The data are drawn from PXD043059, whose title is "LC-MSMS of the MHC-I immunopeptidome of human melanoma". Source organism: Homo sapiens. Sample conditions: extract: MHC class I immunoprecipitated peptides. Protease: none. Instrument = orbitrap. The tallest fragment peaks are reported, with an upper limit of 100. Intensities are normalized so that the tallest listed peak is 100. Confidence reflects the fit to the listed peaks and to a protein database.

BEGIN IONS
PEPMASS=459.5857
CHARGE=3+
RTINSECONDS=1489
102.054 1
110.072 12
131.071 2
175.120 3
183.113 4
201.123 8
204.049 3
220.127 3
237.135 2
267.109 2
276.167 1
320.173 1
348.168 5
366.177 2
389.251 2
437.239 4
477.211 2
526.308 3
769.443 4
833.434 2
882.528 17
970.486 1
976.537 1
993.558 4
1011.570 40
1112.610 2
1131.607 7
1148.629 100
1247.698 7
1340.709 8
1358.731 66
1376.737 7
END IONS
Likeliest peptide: EVHELSRHLTR, probability 99%
Mods: none
Molecular formula: C58H97N21O18
Error: +2.3 ppm
Intensity explained: 70%
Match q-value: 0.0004
Measured neutral mass: 1375.735 Da
Peaks accounted for:
102.054,a1
110.072,H immonium
175.120,y1
201.123,a2
237.135,int VH
267.109,int HE
276.167,y2
366.177,b3
389.251,y3
477.211,b4-H2O
526.308,y4
769.443,y6
833.434,b7-H2O
882.528,y7
970.486,b8-H2O
993.558,y8-H2O
1011.570,y8
1131.607,y9-NH3
1148.629,y9
1247.698,y10
1376.737,precursor